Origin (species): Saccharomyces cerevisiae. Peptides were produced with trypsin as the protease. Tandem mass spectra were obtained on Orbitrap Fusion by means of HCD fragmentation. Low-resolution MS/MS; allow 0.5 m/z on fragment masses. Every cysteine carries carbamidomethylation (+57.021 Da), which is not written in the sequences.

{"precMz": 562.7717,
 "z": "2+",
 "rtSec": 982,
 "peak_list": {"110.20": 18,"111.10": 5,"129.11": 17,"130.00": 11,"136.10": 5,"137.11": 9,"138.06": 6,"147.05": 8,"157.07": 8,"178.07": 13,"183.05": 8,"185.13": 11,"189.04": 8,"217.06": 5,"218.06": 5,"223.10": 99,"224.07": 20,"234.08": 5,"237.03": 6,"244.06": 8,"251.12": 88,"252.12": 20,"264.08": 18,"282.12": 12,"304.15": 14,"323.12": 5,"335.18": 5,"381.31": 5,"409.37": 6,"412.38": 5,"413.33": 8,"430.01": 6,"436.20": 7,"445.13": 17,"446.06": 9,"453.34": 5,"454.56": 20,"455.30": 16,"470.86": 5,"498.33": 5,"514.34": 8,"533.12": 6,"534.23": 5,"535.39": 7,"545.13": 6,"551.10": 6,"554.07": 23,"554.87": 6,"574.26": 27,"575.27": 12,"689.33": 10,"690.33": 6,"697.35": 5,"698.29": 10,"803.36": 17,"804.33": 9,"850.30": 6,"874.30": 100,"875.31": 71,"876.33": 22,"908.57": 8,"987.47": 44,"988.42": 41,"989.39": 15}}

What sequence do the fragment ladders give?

Precursor at m/z 562.7717 and 2+, hence neutral mass 1123.529 Da.

y ladder, starting at 19.018 for water plus a proton, read from the C-terminus:
y ion 185.13: +166.11 = an open gap
y ion 282.12: +96.99 = P
y ion 445.13: +163.01 = Y
y ion 574.26: +129.13 = E
y ion 689.33: +115.07 = D
y ion 803.36: +114.03 = N
y ion 874.30: +70.94 = A
y ion 987.47: +113.17 = L/I
Last y ion to MH+: 137.07 = H

Starting from a proton (1.007), the b series reads from the N-terminus:
b2 251.12: +250.11 = maybe H + L/I, or S + Y; order not shown
b4 436.20: +185.08 = maybe A + N, or G + K/Q; order not shown
b5 551.10: +114.90 = D

These singly charged ions give only part of the sequence: HLANDEYP<166.11>. Mass does not tell L from I, so L stands for either.

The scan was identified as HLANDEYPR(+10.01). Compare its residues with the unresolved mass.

R(+10.01) weighs 166.109, for the gap of 166.11.
Total: 1123.529 Da calculated, 1123.529 Da from the precursor.

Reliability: 99%
Marked peaks: y7 = 874.30 | a2 = 223.10 | b2 = 251.12 | y7 M+1 = 875.31 | y8 = 987.47 | y4 = 574.26 | parent-H2O++ = 554.07 | y2-H2O = 264.08 | y3 = 445.13 | y6 = 803.36 | b3-H2O = 304.15 | y4 M+1 = 575.27 | y2 = 282.12 | y1 = 185.13 | y5 = 689.33 | y6 M+1 = 804.33 | b4 = 436.20 | b5 = 551.10 | b5-H2O = 533.12 | y5 M+1 = 690.33 | b2-NH3 = 234.08 | immonium Y = 136.10